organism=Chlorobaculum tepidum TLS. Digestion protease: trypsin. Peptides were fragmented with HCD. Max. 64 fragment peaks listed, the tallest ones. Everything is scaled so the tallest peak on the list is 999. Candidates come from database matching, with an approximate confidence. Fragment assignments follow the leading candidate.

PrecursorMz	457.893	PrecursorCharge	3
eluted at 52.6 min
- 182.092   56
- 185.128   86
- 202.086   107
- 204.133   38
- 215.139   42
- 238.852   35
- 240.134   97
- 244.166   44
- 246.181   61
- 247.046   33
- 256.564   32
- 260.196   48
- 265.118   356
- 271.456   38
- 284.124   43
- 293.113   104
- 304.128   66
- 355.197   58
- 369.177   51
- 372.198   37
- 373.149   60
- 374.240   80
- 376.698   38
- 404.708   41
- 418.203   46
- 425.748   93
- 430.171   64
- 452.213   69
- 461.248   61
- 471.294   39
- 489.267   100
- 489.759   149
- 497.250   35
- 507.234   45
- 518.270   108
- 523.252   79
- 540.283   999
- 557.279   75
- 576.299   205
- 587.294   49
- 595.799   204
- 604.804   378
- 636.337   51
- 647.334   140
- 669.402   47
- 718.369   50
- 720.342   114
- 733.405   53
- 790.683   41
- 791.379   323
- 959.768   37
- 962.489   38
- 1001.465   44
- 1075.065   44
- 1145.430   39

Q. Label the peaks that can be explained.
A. y3 +NER 418.203, y6^2+ +AYR 404.708, y7^2+ +I 461.248, y8^2+ +G 489.759, y9^2+ +T 540.283, y10^2+ +E 604.804, b2 +YE 293.113, y4-17 557.279, y5-17 720.342, y6-17 791.379, y10-18^2+ 595.799, a2 265.118, prec-17^3+ 452.213, internal IA 185.128

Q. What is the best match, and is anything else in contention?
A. YETGIAYRNER (very high)

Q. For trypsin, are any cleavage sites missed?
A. Number missed: 1, directly after R8.

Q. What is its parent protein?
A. DUF1015 domain-containing protein (CT0137, Q8KG31), residues 212 to 222.

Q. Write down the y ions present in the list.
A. y3, y6, y7, y8, y9 and y10.

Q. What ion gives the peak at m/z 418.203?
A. The ion at m/z 418.203 is y3, corresponding to the last 3 residues (NER), charge 1+.